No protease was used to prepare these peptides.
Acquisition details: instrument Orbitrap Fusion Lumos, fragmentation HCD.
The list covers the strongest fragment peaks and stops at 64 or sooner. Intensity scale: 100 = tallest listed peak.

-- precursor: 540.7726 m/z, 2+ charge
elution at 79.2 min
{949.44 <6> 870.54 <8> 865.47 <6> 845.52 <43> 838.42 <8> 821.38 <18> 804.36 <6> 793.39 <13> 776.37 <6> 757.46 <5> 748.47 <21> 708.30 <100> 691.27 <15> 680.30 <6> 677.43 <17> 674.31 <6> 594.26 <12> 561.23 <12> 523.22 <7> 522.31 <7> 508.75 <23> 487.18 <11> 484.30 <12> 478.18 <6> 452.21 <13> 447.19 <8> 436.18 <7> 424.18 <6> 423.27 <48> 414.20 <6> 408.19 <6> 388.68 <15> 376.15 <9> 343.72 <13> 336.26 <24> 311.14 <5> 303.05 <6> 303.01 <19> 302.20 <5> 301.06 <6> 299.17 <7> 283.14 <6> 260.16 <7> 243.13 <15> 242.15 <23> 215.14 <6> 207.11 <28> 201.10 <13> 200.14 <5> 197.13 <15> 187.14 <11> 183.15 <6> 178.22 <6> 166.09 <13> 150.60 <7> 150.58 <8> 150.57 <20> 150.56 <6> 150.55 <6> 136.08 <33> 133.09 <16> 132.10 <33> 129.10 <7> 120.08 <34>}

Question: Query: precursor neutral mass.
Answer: 1079.531 Da, which is the difference m/z − 1.00728 multiplied by 2.

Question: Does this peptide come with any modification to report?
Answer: No, nothing to report.

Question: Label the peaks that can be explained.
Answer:
132.10,y1 +I
260.16,y2 +Q
408.19,b3 +FPY
523.22,b4 +D
594.26,b5 +A
708.30,b6 +N
821.38,b7 +I
949.44,b8 +Q
242.15,y2-H2O
243.13,y2-NH3
691.27,b6-NH3
804.36,b7-NH3
680.30,a6
793.39,a7
299.17,internal-ANI
376.15,internal-PYD
414.20,internal-DANI
447.19,internal-PYDA
561.23,internal-PYDAN
674.31,internal-PYDANI
120.08,F immonium
136.08,Y immonium

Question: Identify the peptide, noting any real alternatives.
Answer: FPYDANIQI [near certain, 99%]